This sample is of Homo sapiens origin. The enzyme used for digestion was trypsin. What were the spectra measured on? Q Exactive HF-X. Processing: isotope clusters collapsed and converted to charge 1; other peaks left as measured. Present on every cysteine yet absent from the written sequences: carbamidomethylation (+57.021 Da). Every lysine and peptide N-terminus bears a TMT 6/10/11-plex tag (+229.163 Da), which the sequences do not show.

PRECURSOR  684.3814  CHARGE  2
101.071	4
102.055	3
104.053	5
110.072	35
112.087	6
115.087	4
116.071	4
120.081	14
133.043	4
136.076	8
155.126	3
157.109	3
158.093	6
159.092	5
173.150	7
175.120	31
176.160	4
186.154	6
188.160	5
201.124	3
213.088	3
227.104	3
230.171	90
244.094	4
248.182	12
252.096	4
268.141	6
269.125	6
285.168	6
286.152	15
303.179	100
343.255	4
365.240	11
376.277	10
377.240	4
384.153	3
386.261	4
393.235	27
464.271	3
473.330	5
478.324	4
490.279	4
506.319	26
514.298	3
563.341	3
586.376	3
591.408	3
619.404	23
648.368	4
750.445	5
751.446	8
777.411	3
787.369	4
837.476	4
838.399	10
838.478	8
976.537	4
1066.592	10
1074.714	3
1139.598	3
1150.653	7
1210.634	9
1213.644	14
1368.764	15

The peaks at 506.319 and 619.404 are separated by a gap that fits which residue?
Here the gap is 113.085, a match for leucine or isoleucine (L/I) with its residue mass of 113.084.

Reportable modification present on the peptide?
No reportable modification.

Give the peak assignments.
y1 +R 175.120
y2 +Q 303.179
b1 +Y 393.235
b2 +L 506.319
b3 +L 619.404
b4 +M 750.445
b5 +S 837.476
y1-H2O 157.109
y1-NH3 158.093
y2-H2O 285.168
y2-NH3 286.152
a1 365.240
a2 478.324
a3 591.408
internal SI 201.124
internal DQ 244.094
immonium Q 101.071
immonium M 104.053
immonium R-NH3 112.087
immonium Y 136.076
cleaved tag 230.171

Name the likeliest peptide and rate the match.
YLLMSIDQR (almost certain, 99%)

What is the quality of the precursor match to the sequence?
Theoretical m/z 684.3814; mass error +0.1 ppm.